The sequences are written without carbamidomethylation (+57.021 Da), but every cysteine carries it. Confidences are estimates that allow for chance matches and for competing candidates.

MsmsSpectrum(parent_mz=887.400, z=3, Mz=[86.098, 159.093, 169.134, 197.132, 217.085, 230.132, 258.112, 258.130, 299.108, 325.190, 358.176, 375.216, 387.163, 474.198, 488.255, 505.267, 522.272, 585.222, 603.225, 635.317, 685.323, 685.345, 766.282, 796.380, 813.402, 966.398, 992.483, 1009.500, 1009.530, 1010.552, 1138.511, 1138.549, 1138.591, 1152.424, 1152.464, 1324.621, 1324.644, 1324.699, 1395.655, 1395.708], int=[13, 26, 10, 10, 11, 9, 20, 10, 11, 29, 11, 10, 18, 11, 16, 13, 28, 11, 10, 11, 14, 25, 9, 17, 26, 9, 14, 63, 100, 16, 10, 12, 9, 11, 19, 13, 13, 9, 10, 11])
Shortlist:
  SEQEEYEAEGIAWEPVQYFNNK (99%)
Share of listed intensity explained: 46% | Cleavages seen: 11 of 21 | Source protein: Unconventional myosin-Ic (MYO1C, O00159) | Organism: Homo sapiens | Order not fixed by the main ion series: S1-E2, Q3-E5, E7-G10, P15-V16, F19-K22
Annotation: L/I immonium 86.098, W immonium 159.093, b2 217.085, y3-NH3 358.176, int AWE 387.163, y8++ 505.267, y4 522.272, b5-H2O 585.222, b5 603.225, int PVQYF 635.317, y5 685.323, b6 766.282, y6 813.402, y8-NH3 992.483, y8 1009.500, y9 1138.549, b10 1152.424, y10 1324.621, y11 1395.655

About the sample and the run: Species of origin: Homo sapiens. Raw data were re-searched with three search engines and a combined score under target-decoy FDR control. Runs are repeated analyses of the same fibroblast line, with no experimental groups. The digesting enzyme was trypsin. The mass spectrometer was TripleTOF 5600.